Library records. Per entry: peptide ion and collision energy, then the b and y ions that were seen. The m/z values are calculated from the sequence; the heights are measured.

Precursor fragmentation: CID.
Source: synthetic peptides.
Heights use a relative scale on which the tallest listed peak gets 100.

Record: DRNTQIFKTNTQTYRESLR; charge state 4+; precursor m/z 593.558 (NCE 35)
Mz 175.119 Int 4 [y1]
Mz 188.121 Int 1 [y3++]
Mz 244.117 Int 1 [b4++]
Mz 252.642 Int 1 [y4++]
Mz 272.135 Int 10 [b2]
Mz 275.152 Int 1 [y6+++]
Mz 288.203 Int 1 [y2]
Mz 308.146 Int 2 [b5++]
Mz 308.835 Int 2 [y7+++]
Mz 335.182 Int 1 [b8+++]
Mz 351.521 Int 2 [y8+++]
Mz 364.688 Int 3 [b6++]
Mz 375.235 Int 4 [y3]
Mz 385.204 Int 2 [y9+++]
Mz 386.178 Int 2 [b3]
Mz 406.879 Int 3 [b10+++]
Mz 412.225 Int 4 [y6++]
Mz 423.218 Int 2 [y10+++]
Mz 438.222 Int 2 [b7++]
Mz 440.562 Int 3 [b11+++]
Mz 456.900 Int 4 [y11+++]
Mz 483.248 Int 2 [b12+++]
Mz 487.226 Int 7 [b4]
Mz 499.599 Int 9 [y12+++]
Mz 502.270 Int 2 [b8++]
Mz 504.278 Int 9 [y4]
Mz 526.778 Int 7 [y8++]
Mz 548.622 Int 13 [y13+++]
Mz 552.793 Int 7 [b9++]
Mz 571.285 Int 11 [b14+++]
Mz 577.302 Int 23 [y9++]
Mz 609.815 Int 2 [b10++]
Mz 615.284 Int 18 [b5]
Mz 623.318 Int 5 [b15+++]
Mz 629.002 Int 6 [y15+++]
Mz 634.323 Int 20 [y10++]
Mz 660.339 Int 4 [b11++]
Mz 660.379 Int 4 [y5]
Mz 662.685 Int 8 [y16+++]
Mz 666.333 Int 6 [b16+++]
Mz 684.847 Int 100 [y11++]
Mz 695.343 Int 8 [b17+++]
Mz 700.699 Int 14 [y17+++]
Mz 724.368 Int 13 [b12++]
Mz 728.369 Int 25 [b6]
Mz 748.894 Int 59 [y12++]
Mz 822.429 Int 37 [y13++]
Mz 823.442 Int 9 [y6]
Mz 856.424 Int 1 [b14++]
Mz 875.437 Int 20 [b7]
Mz 878.971 Int 8 [y14++]
Mz 924.490 Int 1 [y7]
Mz 934.474 Int 1 [b15++]
Mz 993.524 Int 1 [y16++]
Mz 1003.532 Int 2 [b8]
Mz 1042.511 Int 1 [b17++]
Mz 1052.548 Int 1 [y8]
Mz 1099.053 Int 1 [b18++]
Mz 1104.580 Int 1 [b9]
Mz 1368.687 Int 1 [y11]

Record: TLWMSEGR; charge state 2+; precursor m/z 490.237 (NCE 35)
Mz 175.119 Int 1 [y1]
Mz 215.139 Int 27 [b2]
Mz 232.140 Int 3 [y2]
Mz 290.131 Int 1 [y5++]
Mz 361.183 Int 6 [y3]
Mz 383.171 Int 41 [y6++]
Mz 401.218 Int 19 [b3]
Mz 448.215 Int 18 [y4]
Mz 532.259 Int 6 [b4]
Mz 579.255 Int 24 [y5]
Mz 619.291 Int 1 [b5]
Mz 748.333 Int 2 [b6]
Mz 765.335 Int 100 [y6]
Mz 805.355 Int 2 [b7]
Mz 878.419 Int 1 [y7]

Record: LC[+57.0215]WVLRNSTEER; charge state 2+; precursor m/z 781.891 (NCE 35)
Mz 274.122 Int 13 [b2]
Mz 304.162 Int 52 [y2]
Mz 433.204 Int 2 [y3]
Mz 446.218 Int 10 [y7++]
Mz 460.201 Int 13 [b3]
Mz 502.760 Int 2 [y8++]
Mz 515.269 Int 1 [b8++]
Mz 534.252 Int 5 [y4]
Mz 559.270 Int 10 [b4]
Mz 565.792 Int 1 [b9++]
Mz 621.284 Int 13 [y5]
Mz 630.314 Int 2 [b10++]
Mz 645.333 Int 14 [y10++]
Mz 672.354 Int 3 [b5]
Mz 725.349 Int 8 [y11++]
Mz 735.327 Int 27 [y6]
Mz 828.455 Int 14 [b6]
Mz 891.428 Int 2 [y7]
Mz 942.498 Int 9 [b7]
Mz 1004.512 Int 3 [y8]
Mz 1029.530 Int 8 [b8]
Mz 1103.580 Int 2 [y9]
Mz 1130.578 Int 8 [b9]
Mz 1259.620 Int 100 [b10]
Mz 1289.660 Int 1 [y10]
Mz 1388.663 Int 37 [b11]

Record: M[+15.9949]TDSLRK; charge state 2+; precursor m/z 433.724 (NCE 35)
Mz 147.113 Int 32 [y1]
Mz 249.090 Int 44 [b2]
Mz 252.169 Int 3 [y4++]
Mz 303.214 Int 12 [y2]
Mz 309.682 Int 7 [y5++]
Mz 360.206 Int 16 [y6++]
Mz 360.671 Int 21 [b6++]
Mz 364.117 Int 24 [b3]
Mz 416.298 Int 100 [y3]
Mz 451.149 Int 2 [b4]
Mz 503.330 Int 81 [y4]
Mz 564.233 Int 5 [b5]
Mz 618.357 Int 78 [y5]
Mz 719.405 Int 43 [y6]
Mz 720.334 Int 81 [b6]